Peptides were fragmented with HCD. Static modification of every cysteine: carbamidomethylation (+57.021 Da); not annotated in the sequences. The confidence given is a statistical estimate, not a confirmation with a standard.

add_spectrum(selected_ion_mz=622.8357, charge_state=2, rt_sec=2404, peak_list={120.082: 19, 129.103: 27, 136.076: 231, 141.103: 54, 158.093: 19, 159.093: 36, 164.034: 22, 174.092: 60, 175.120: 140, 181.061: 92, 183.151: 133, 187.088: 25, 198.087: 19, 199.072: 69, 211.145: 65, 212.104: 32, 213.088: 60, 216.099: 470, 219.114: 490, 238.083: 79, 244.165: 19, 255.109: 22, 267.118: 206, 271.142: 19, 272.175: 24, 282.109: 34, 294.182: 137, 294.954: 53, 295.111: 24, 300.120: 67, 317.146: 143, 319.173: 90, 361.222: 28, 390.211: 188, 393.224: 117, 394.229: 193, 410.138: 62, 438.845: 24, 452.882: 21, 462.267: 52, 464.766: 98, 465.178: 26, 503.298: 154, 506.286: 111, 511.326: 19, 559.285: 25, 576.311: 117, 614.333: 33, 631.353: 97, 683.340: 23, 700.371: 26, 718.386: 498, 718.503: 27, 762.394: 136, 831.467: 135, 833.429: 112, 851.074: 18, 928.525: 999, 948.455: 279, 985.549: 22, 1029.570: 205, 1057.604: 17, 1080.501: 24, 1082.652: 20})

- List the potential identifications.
  SQTPLSQLASGR [high, 99%]

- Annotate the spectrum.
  [(158.093, "y1-NH3"), (175.120, "y1"), (183.151, "PL-CO internal"), (198.087, "b2-H2O"), (199.072, "b2-NH3"), (211.145, "PL internal"), (216.099, "b2"), (300.120, "b3-NH3"), (317.146, "b3"), (319.173, "y3"), (390.211, "y4"), (464.766, "y9²⁺"), (503.298, "y5"), (506.286, "y10-H2O²⁺"), (614.333, "y6-NH3"), (631.353, "y6"), (700.371, "y7-H2O"), (718.386, "y7"), (831.467, "y8"), (928.525, "y9"), (1029.570, "y10")]

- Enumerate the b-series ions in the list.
  b2 and b3.

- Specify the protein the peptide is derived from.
  Prostacyclin receptor (PTGIR, P43119), residues 319 to 330.